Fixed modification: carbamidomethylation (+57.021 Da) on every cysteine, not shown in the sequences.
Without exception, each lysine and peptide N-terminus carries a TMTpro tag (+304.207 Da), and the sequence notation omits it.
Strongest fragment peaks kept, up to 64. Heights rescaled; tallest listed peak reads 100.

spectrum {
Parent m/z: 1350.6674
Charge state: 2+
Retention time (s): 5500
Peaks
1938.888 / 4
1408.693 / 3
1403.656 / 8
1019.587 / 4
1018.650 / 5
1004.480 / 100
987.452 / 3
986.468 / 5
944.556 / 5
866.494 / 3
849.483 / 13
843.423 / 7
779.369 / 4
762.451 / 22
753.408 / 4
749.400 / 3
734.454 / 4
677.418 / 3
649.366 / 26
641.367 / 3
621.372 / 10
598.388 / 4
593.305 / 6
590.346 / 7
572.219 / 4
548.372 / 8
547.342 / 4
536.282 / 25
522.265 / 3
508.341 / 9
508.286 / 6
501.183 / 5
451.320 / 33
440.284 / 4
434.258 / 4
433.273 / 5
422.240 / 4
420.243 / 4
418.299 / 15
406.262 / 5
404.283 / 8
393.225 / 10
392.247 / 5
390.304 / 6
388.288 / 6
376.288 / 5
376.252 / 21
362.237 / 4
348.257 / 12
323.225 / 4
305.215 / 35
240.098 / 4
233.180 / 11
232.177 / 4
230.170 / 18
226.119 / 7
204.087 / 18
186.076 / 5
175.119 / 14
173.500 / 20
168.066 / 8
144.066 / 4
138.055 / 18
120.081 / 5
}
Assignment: ACLISLGYDIGNDPQGEAEFAR (secure, 99%)
Modifications: only the fixed ones
Calculated monoisotopic mass: 2699.3186 Da
Explained intensity: 54%
Protein match: Alpha-actinin-1 (Actn1, Q9Z1P2)
Protein positions: 773-794
Measured neutral mass: 2699.320 Da
What each peak is: 120.08 [F immonium], 175.12 [y1], 226.12 [int(PQ)], 305.22 [cleaved tag], 348.26 [a1], 376.25 [b1], 393.23 [y3], 508.29 [a2], 522.27 [y4], 536.28 [b2], 593.31 [y5], 621.37 [a3], 649.37 [b3], 734.45 [a4], 762.45 [b4], 779.37 [y7], 849.48 [b5], 944.56 [b6-H2O], 986.47 [y9-H2O], 987.45 [y9-NH3], 1004.48 [y9], 1019.59 [b7], 1403.66 [y13], 1938.89 [y18]

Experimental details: The sample was taken from Rattus norvegicus. Sample details: material: whole brain. The digest was prepared with trypsin. Fragmentation by HCD; spectra measured on Orbitrap Fusion.